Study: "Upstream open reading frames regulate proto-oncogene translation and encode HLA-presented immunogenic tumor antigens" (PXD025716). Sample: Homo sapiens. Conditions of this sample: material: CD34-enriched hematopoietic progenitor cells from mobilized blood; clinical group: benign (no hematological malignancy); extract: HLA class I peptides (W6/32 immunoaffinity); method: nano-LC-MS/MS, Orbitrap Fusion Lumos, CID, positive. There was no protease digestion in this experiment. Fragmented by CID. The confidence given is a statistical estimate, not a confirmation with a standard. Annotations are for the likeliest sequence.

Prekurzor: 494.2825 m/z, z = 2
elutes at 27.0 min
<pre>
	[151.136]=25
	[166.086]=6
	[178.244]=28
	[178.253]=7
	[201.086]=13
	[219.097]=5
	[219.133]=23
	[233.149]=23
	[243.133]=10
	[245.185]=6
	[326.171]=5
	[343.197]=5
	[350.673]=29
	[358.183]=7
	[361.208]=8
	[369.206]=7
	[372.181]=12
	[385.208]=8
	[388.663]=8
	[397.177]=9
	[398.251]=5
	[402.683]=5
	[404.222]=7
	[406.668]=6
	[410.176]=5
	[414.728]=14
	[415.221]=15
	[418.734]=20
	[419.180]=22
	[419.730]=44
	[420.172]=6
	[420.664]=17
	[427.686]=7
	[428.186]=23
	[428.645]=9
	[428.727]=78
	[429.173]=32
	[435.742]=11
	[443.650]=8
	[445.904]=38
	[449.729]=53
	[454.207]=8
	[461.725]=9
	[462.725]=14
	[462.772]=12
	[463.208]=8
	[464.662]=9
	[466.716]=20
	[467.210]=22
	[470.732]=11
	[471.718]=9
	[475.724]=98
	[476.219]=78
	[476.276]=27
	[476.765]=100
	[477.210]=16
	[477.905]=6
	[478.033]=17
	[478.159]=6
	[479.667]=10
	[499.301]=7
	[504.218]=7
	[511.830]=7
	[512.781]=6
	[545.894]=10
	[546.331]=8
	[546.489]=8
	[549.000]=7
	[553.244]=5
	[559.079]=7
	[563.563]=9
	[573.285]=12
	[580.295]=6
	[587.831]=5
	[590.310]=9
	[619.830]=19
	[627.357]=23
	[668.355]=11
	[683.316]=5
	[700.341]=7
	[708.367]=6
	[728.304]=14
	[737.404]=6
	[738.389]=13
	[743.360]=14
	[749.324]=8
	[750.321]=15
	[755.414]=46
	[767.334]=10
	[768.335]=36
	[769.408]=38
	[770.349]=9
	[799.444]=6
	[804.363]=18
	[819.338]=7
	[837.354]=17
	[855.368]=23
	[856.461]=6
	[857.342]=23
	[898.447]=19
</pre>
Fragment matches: y2 +TL = 233.149, y3 +Q = 361.208, y6 +TGA = 590.310, b3 +QRI = 398.251, b4 +T = 499.301, b6 +GA = 627.357, b7 +Q = 755.414, b8 +T = 856.461, y3-H2O = 343.197, y4-NH3 = 415.221, y6-NH3 = 573.285, b7-H2O = 737.404, b7-NH3 = 738.389, b7-H2O++ = 369.206, b8-H2O++ = 419.730
Interpretation: QRITGAQTL
Confidence: confident, 99%
Chemical formula: C41H74N14O14; Matched intensity: 14%; Bond coverage: 5 of 8; Organism: Homo sapiens; Measured neutral mass: 986.550 Da